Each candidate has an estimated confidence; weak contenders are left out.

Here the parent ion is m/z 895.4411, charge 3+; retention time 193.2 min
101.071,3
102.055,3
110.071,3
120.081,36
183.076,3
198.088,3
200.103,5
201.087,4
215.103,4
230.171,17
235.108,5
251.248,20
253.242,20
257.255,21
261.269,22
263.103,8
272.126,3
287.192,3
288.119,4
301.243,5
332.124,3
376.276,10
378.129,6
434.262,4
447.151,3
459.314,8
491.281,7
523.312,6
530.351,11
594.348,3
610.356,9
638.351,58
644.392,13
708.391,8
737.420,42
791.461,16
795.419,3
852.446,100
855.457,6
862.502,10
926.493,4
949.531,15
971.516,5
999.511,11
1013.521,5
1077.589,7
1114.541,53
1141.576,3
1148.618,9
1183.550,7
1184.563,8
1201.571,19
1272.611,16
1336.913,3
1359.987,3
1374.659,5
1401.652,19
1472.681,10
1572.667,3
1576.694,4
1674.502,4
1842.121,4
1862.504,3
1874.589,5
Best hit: (+229.16)-GFGFVDFDSAEAAQSAFNAM(+15.99)K(+229.16)
Reliability: secure
Modifications: a TMT 6/10/11-plex tag on the N-terminus, oxidation on M20 and a TMT 6/10/11-plex tag on K21
Monoisotopic mass: 2683.2994 Da
Precursor mass error: +0.8 ppm
Explained intensity: 80%
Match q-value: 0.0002
From protein: Nucleolin (MGAL_10B047439, A0A8B6EPX2)
Precursor neutral mass: 2683.301 Da
Order not shown by the fragments: none
Peak assignments: [(101.071, "Imm-Q"), (102.055, "Imm-E"), (120.081, "Imm-F"), (183.076, "internal AE-H2O"), (200.103, "internal AQ"), (201.087, "internal AE"), (215.103, "internal VD"), (230.171, "tag ion"), (235.108, "internal DF-CO"), (263.103, "internal DF"), (272.126, "internal AEA"), (287.192, "b1"), (288.119, "internal SAE"), (376.276, "y1"), (378.129, "internal DFD"), (434.262, "b2"), (459.314, "y2-CH4SO"), (491.281, "b3"), (523.312, "y2"), (530.351, "y3-CH4SO"), (594.348, "y3"), (610.356, "a4"), (638.351, "b4"), (644.392, "y4-CH4SO"), (708.391, "y4"), (737.420, "b5"), (791.461, "y5-CH4SO"), (852.446, "b6"), (855.457, "y5"), (862.502, "y6-CH4SO"), (926.493, "y6"), (949.531, "y7-CH4SO"), (971.516, "a7"), (999.511, "b7"), (1013.521, "y7"), (1077.589, "y8-CH4SO"), (1114.541, "b8"), (1141.576, "y8"), (1183.550, "b9-H2O"), (1184.563, "b9-H2O+i"), (1201.571, "b9"), (1272.611, "b10"), (1401.652, "b11"), (1472.681, "b12")]

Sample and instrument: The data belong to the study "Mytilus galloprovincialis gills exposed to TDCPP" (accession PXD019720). The biological source of the sample is Mytilus galloprovincialis. Sample conditions: run type: fraction series; material: gills; mixed conditions: control, solvent control (acetone) and TDCPP 10 µg/L at 7 and 28 days; extract: high pH reversed-phase peptide fraction; fraction: fraction 6. Enzymatic digestion was performed using trypsin. Mass spectrometer: LTQ Orbitrap Elite.